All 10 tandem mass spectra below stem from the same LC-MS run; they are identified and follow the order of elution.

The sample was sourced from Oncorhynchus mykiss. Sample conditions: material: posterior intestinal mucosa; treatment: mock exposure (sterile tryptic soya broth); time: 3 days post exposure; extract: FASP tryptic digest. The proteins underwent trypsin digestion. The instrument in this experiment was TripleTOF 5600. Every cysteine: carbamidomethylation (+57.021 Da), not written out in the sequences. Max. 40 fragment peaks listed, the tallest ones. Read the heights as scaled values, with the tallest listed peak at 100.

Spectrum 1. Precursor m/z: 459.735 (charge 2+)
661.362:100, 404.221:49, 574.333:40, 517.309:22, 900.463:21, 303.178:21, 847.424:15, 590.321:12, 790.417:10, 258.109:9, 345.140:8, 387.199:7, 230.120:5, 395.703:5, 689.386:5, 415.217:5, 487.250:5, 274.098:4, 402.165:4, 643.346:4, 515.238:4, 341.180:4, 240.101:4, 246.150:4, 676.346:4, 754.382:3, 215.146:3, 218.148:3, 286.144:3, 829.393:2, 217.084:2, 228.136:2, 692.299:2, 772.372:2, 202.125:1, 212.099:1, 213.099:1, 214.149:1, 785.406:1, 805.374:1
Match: AGESGLTGAR
Probability: 99%
Fragment matches:
303.18: y3
404.22: y4
517.31: y5
574.33: y6
661.36: y7
790.42: y8
395.70: y8^2
847.42: y9
258.11: b3
345.14: b4
402.17: b5
515.24: b6
387.20: y4-17
643.35: y7-18
415.22: y9-18^2
240.10: b3-18
487.25: a6
217.08: int. ES

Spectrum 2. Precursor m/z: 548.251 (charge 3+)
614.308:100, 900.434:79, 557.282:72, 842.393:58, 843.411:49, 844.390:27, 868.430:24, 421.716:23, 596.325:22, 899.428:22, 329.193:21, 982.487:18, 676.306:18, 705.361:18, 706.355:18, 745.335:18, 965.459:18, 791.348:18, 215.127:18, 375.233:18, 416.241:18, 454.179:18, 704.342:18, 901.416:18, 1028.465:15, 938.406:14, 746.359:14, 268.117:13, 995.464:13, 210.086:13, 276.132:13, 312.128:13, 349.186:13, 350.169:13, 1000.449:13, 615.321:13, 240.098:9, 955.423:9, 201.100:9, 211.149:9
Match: SSGGQAQQGPMGPMGPR
Probability: 90%
Fragment matches:
329.19: y3
557.28: y5
614.31: y6
745.34: y7
842.39: y8
899.43: y9

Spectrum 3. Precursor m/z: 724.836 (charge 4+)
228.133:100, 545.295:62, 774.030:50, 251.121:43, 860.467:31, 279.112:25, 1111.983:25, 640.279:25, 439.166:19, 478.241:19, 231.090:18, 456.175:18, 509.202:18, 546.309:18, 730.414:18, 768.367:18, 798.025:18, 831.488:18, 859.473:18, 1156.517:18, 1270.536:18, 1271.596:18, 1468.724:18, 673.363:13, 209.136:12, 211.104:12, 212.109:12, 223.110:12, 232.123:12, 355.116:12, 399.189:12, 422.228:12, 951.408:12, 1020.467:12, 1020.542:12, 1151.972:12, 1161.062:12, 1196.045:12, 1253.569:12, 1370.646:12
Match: VQMFAPNEDQMHVVNHCEGKPTAEK
Probability: 90%
Fragment matches:
545.30: y5
730.41: y7
1468.72: y13
1111.98: y19^2
774.03: y20^3
1196.05: y21^2
228.13: b2
1253.57: y11-17
211.10: b2-17
399.19: int. PTAE
456.18: int. PNED

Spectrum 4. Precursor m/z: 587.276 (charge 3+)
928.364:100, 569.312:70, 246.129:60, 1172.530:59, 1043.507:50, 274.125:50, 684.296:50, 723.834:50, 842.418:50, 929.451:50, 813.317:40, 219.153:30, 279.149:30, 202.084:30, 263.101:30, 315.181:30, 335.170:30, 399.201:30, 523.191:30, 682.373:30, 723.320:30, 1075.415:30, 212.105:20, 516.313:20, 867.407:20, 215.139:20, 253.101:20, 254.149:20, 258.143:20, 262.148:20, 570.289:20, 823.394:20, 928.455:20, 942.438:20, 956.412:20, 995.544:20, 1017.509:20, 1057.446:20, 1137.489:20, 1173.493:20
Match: NSLCIENSCIVAHDK
Probability: 99%
Fragment matches:
399.20: y3
569.31: y5
842.42: y7
929.45: y8
1043.51: y9
1172.53: y10
723.32: y12^2
823.39: y14^2
202.08: b2
1173.49: b10-18

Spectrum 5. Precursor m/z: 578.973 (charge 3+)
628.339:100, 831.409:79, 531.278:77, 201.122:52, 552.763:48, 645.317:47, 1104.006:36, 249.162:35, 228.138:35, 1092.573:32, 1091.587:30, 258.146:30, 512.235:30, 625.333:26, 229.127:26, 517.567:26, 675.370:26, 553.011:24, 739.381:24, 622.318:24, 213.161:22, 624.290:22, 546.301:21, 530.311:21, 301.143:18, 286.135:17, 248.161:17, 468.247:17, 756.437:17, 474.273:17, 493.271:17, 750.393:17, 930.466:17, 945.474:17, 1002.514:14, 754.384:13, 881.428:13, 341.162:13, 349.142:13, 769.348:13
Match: TGVEVGTPTHFTIFTK
Probability: 90%
Fragment matches:
248.16: y2
756.44: y6
1091.59: y9
546.30: y9^2
625.33: y11^2
739.38: y13^2
258.15: b3
468.25: b5-18

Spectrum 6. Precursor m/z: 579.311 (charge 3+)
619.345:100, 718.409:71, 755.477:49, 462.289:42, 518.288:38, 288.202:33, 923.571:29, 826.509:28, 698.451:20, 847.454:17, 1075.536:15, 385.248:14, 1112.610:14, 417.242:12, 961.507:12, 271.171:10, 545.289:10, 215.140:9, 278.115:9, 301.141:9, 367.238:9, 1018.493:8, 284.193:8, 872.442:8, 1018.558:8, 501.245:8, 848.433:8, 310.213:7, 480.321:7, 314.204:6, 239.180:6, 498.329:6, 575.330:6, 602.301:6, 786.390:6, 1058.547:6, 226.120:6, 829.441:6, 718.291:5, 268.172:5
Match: VALTLYNNEVTTEIR
Probability: 99%
Fragment matches:
288.20: y2
417.24: y3
518.29: y4
619.35: y5
718.41: y6
847.45: y7
961.51: y8
1075.54: y9
284.19: b3
385.25: b4
498.33: b5
829.44: y7-18
367.24: b4-18
480.32: b5-18
872.44: b8-17
215.14: int. LT
278.12: int. YN

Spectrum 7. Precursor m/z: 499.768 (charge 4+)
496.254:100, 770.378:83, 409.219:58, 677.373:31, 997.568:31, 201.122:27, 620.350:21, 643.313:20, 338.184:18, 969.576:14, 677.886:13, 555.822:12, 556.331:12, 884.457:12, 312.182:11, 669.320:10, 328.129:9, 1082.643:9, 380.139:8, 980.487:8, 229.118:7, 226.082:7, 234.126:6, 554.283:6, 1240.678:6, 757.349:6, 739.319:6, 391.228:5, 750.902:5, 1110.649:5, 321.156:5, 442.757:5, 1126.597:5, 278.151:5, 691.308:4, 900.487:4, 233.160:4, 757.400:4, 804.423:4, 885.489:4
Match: DKLREELLLENFSAYR
Probability: 90%
Fragment matches:
338.18: y2
409.22: y3
496.25: y4
643.31: y5
757.35: y6
997.57: b8
1110.65: b9
555.82: b9^2
620.35: b10^2
677.37: b11^2
750.90: b12^2
321.16: y2-17
969.58: a8

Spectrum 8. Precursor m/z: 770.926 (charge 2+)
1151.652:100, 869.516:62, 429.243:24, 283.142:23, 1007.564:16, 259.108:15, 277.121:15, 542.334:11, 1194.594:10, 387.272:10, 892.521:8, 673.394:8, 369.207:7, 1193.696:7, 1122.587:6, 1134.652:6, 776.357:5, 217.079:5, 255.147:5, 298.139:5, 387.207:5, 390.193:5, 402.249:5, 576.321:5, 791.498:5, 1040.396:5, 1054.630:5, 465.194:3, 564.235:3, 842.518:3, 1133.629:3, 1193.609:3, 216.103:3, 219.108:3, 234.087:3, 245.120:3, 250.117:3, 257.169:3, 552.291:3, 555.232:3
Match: (+42.01)-SFIPGQPVTAVVQR
Probability: 90%
Fragment matches:
402.25: y3
673.39: y6
869.52: y8
1151.65: y11
576.32: y11^2
277.12: b2
1133.63: y11-18
259.11: b2-18
1122.59: b11-17

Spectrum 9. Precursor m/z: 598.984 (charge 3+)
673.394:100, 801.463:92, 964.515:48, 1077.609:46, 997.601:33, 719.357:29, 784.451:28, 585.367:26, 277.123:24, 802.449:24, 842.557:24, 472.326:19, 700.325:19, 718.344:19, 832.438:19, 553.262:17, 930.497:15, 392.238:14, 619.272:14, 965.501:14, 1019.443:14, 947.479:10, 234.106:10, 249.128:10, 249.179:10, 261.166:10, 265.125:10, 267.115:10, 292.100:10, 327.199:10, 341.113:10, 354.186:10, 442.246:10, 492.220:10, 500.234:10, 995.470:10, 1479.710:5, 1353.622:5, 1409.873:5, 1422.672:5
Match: FEDGGLVLYQSNAILR
Probability: 90%
Fragment matches:
472.33: y4
673.39: y6
801.46: y7
964.52: y8
1077.61: y9
277.12: b2
619.27: b6
718.34: b7
947.48: y8-17
700.33: b7-18
249.13: a2

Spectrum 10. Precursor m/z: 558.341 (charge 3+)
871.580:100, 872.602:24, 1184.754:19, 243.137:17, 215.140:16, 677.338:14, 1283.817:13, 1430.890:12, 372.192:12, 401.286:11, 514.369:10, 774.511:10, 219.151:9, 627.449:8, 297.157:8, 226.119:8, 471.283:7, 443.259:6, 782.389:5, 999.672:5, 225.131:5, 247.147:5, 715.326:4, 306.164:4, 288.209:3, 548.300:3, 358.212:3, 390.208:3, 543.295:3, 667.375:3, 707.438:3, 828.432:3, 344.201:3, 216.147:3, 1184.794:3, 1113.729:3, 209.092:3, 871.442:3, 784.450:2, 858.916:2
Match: ELFVANKPFLLLIR
Probability: 99%
Fragment matches:
401.29: y3
514.37: y4
627.45: y5
774.51: y6
871.58: y7
999.67: y8
1113.73: y9
1184.75: y10
1283.82: y11
1430.89: y12
243.14: b2
390.21: b3
707.44: y12-17^2
372.19: b3-18
784.45: b7-18
215.14: a2
219.15: int. FV-28
247.15: int. FV
358.21: int. PFL